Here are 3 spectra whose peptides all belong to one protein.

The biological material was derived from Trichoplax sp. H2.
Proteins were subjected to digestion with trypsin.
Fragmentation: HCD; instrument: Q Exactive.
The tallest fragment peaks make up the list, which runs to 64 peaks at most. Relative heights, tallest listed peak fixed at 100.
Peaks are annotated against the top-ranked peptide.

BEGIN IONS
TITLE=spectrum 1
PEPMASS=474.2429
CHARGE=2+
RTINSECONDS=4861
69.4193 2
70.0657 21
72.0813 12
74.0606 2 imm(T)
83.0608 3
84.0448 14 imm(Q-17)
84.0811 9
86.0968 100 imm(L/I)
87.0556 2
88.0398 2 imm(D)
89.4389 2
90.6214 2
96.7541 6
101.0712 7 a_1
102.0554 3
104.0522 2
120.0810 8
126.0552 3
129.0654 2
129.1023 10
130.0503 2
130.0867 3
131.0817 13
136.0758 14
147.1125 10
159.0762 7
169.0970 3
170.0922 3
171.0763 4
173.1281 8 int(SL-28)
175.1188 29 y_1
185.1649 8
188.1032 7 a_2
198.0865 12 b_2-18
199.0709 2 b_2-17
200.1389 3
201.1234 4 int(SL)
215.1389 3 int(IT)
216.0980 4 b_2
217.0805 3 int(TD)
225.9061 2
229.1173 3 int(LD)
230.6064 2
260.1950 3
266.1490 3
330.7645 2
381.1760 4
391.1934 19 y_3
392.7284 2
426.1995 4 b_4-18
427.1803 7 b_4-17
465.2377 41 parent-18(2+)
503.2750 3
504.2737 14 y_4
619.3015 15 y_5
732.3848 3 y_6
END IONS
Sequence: QSLDITDR
Conf.: 99%

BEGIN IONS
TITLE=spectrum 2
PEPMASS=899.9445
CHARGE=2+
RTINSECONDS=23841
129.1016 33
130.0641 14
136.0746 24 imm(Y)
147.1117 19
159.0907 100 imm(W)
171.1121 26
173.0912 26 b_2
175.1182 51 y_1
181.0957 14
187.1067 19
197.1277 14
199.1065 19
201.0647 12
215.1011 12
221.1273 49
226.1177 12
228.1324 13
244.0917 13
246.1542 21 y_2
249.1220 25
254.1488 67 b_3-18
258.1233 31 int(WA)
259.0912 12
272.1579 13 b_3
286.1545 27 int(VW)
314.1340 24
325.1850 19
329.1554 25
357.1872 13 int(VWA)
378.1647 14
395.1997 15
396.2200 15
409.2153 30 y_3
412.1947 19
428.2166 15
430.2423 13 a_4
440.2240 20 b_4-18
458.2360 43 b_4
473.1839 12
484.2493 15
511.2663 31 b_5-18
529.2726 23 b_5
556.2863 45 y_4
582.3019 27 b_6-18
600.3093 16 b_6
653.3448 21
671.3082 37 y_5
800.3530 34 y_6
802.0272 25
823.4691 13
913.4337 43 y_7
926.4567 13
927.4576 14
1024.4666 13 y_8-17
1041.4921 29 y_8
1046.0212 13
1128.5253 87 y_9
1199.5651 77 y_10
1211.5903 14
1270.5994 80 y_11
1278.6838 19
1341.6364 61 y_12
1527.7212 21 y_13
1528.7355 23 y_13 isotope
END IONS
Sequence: ATVWAAASQLEDFYAR
Conf.: 99%

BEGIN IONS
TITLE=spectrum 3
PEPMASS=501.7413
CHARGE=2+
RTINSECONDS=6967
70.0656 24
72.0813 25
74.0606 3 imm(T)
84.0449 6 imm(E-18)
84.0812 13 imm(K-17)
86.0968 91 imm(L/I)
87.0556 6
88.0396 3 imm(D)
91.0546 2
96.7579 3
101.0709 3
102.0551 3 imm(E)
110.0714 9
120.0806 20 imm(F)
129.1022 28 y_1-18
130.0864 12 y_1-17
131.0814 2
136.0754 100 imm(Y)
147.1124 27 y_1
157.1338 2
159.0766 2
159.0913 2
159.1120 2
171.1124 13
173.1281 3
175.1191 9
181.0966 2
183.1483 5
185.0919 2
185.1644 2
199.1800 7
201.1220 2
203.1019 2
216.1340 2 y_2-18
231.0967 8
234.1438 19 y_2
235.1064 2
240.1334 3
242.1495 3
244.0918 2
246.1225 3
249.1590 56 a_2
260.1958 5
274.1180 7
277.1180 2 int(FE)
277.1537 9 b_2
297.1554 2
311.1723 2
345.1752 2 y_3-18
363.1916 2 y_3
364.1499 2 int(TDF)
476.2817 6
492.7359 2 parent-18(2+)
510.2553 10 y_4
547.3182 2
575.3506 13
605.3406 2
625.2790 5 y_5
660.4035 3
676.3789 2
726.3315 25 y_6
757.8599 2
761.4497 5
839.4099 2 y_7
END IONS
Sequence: YLTDFESK
Conf.: 99%

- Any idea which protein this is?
  Aminopeptidase (TRIADDRAFT_63982, B3S0G5, Trichoplax adhaerens).

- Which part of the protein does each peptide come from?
  ATVWAAASQLEDFYAR (230-245), QSLDITDR (834-841), YLTDFESK (961-968).

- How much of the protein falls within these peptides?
  They cover 32 of 976 residues (3%).